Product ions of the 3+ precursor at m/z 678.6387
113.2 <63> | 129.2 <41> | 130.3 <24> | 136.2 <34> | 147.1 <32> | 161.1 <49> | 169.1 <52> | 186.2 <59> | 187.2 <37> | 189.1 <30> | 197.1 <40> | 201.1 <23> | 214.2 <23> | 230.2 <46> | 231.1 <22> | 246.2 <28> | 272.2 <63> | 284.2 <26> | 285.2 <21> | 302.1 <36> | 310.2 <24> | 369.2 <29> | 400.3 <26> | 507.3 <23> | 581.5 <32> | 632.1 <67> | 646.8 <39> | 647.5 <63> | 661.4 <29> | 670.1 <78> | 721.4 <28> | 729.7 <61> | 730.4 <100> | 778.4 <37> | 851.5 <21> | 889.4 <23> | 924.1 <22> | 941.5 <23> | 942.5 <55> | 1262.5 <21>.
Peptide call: GMGESNPVTGNTC(+57.02)DN(+0.98)VKPR
Probability correct: 75%
Also possible: GMGESNPVTGN(+0.98)TC(+57.02)DNVKPR 10%
Peak identities for the leading candidate:
a2: 161.1
b2: 189.1
y3^2+: 201.1
b3: 246.2
y2: 272.2
y9^3+: 369.2
y3: 400.3
y10^2+: 581.5
y11^2+: 632.1
y13^2+: 729.7
y7: 889.4
y11: 1262.5

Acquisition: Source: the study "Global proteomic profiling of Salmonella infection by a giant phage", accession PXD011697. The sample analysed here came from Salmonella phage SPN3US. Sample conditions: material: cells; medium: M9CA medium with glucose. The sample was digested using trypsin. MS instrument: Orbitrap Fusion Lumos. The fragment scans are low resolution (about ±0.5 m/z).